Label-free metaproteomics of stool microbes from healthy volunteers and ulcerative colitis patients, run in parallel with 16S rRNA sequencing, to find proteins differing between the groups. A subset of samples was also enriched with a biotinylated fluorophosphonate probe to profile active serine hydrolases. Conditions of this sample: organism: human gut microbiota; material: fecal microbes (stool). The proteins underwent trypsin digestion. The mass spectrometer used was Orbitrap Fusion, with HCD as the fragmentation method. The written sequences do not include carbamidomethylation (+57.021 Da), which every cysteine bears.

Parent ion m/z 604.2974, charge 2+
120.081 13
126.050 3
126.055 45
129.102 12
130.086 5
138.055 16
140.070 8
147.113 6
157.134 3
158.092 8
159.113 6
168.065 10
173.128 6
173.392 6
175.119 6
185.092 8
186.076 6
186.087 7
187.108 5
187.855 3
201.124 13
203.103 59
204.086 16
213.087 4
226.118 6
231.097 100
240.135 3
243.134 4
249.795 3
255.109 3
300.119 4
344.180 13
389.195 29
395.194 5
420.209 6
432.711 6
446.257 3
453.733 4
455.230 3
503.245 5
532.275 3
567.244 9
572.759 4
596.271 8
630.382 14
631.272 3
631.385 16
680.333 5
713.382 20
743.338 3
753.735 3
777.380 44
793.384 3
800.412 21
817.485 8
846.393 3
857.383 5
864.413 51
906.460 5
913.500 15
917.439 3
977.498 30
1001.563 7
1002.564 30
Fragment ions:
231.10: b(2)
203.10: a(2)
864.41: y(8)
777.38: y(7)
977.50: y(9)
389.20: y(7)++
800.41: y(8)-CH4SO
713.38: y(7)-CH4SO
913.50: y(9)-CH4SO
201.12: IS internal
344.18: b(3)
129.10: y(1)-H2O
567.24: y(5)
185.09: SP internal
147.11: y(1)
173.13: IS-CO internal
420.21: y(4)
432.71: y(8)++
680.33: y(6)
130.09: y(1)-NH3
503.25: y(5)-CH4SO
213.09: b(2)-H2O
243.13: EI internal
631.27: PIM[Oxidation]GSE internal
Match: TEISPIM[Oxidation]GSEK, probability 99%
Chemical formula: C50H86N12O20S | Calculated mass: 1206.5802 Da | Precursor mass error: +0.0 ppm | Share of listed intensity explained: 60% | Bond coverage: 7 of 10 | Observed mass: 1206.580 Da | Order not shown by the fragments: T1-E2, G8-E10